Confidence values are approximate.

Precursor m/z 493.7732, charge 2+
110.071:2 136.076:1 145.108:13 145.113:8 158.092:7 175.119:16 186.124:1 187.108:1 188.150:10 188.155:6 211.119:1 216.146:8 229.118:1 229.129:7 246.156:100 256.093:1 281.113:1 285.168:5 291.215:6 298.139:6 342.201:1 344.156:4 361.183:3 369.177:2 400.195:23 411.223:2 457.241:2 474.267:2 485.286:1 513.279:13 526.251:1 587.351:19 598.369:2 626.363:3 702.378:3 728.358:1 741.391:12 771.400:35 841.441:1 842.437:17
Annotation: y_1-NH3 = 158.092, y_1 = 175.119, internal-LD = 229.118, y_2-NH3 = 229.129, y_2 = 246.156, internal-LLD = 342.201, y_3-NH3 = 344.156, y_3 = 361.183, y_4-NH3 = 457.241, y_4 = 474.267, b_4 = 513.279, y_5 = 587.351, b_5 = 626.363, b_6 = 741.391
Peptide: [Acetyl]-M[Oxidation]IPLLDAR - 0.30; alternatively [Acetyl]-M[Oxidation]IPLDLAR - 0.15; alternatively something else - 0.55

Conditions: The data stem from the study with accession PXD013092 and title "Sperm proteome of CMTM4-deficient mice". Source species: Mus musculus. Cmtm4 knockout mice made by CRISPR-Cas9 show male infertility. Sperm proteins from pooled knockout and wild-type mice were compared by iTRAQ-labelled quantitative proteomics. The sample: material: sperm; itraq mix: Cmtm4 knockout and wild type. Peptides were produced with trypsin as the protease. The instrument was Q Exactive.